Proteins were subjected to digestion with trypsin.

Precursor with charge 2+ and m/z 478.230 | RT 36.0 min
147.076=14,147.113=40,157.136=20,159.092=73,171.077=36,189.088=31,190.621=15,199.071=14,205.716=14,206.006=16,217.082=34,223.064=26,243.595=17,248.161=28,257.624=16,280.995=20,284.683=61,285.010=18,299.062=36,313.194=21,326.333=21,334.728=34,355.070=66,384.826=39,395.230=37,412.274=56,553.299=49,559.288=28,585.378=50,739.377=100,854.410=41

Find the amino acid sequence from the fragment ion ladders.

The 2+ precursor at m/z 478.230 corresponds to a neutral mass of 954.445 Da.

Starting from water plus a proton (19.018), the y series reads from the C-terminus:
y1 147.113: +128.095 = K
y2 248.161: +101.048 = T
y3 395.230: +147.069 = F
y5 553.299: +158.069 = a gap, perhaps A + S, or G + T
y6 739.377: +186.078 = W
y7 854.410: +115.033 = D
What remains between the final y ion and the whole peptide (MH+)? 101.04 = T

Putting the steps together: TDW(158.069 Da)FTK. This is not a full sequence.

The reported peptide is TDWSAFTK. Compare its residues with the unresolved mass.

SA accounts for the 158.069 gap (calc. 158.069).
The peptide's calculated mass is 954.445 Da.

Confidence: firm
Peak identities: y6 (739.377), immonium W (159.092), y5 (553.299), y7 (854.410), y1 (147.113), y3 (395.230), b2 (217.082), a2 (189.088), y2 (248.161), b2-H2O (199.071)